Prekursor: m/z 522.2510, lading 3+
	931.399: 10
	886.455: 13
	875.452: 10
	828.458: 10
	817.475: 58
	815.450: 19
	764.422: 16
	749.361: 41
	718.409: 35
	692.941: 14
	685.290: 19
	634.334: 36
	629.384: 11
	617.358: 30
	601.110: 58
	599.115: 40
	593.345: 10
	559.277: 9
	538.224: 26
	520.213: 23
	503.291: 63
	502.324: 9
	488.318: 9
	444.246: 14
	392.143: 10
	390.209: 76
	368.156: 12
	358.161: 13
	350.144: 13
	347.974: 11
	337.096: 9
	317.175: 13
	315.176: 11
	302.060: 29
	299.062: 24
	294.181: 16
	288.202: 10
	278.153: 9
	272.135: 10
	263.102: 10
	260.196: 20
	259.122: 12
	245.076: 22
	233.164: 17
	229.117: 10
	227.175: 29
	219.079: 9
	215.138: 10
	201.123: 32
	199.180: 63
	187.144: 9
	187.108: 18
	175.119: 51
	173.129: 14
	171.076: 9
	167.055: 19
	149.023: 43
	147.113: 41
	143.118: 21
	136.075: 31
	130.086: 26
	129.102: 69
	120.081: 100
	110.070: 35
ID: ETHSTFLDMLTNR
How sure: secure
Modified residues: none
Chemical formula: C66H105N19O23S
Matched intensity: 31%
Cleavages seen: 6 of 12
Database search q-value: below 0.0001
From protein: Dolichyl-diphosphooligosaccharide--protein glycosyltransferase 48 kDa subunit (G4V7R9)
Position in protein: 35-47
Protein's organism: Schistosoma mansoni
Order taken from the database: E1-H3, S4-L7, T11-N12
Marked peaks:
  175.12 y1 +R
  390.21 y3 +TN
  503.29 y4 +L
  634.33 y5 +M
  749.36 y6 +D
  368.16 b3 +ETH
  272.14 y2-NH3
  350.14 b3-H2O
  538.22 b5-H2O
  685.29 b6-H2O
  110.07 H immonium
  120.08 F immonium

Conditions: The analysed material came from Schistosoma mansoni. Sample details: material: male head; time: adult, 45 days after mouse infection; sex: male. The proteins were cleaved with trypsin.